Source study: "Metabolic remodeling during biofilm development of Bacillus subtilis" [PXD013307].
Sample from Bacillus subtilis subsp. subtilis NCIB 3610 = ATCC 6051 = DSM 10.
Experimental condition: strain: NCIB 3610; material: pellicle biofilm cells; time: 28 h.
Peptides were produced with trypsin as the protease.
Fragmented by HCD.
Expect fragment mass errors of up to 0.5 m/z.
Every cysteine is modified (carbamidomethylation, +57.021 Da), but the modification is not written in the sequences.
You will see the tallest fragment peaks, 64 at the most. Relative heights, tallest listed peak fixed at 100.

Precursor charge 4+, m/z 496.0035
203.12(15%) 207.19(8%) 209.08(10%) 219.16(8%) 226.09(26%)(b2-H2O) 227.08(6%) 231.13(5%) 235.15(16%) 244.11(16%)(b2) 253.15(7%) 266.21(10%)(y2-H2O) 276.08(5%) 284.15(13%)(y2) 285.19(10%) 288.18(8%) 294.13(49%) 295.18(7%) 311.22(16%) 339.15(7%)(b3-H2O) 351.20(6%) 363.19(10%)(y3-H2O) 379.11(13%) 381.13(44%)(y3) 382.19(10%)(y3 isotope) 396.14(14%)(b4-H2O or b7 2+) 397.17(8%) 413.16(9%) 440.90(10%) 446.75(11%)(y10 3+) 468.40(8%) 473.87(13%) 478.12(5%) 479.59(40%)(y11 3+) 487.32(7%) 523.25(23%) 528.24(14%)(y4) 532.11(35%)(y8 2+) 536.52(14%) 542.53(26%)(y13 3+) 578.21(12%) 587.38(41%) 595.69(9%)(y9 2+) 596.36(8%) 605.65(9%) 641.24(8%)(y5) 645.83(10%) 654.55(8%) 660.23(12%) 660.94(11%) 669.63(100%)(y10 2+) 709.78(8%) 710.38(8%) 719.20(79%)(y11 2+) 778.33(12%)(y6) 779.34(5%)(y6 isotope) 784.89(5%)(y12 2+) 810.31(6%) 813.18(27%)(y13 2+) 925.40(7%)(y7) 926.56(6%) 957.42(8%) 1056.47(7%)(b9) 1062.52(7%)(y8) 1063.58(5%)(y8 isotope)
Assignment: ENIGMVFQHFHLFPHK, very strong, 99%
Calculated monoisotopic mass: 1979.9829 Da | Precursor mass error: +1.0 ppm | Bond coverage: 13 of 15 | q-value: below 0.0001 | Protein's organism: Bacillus subtilis | Precursor neutral mass: 1979.985 Da | Residues whose order the peaks leave open: E1-N2, H15-K16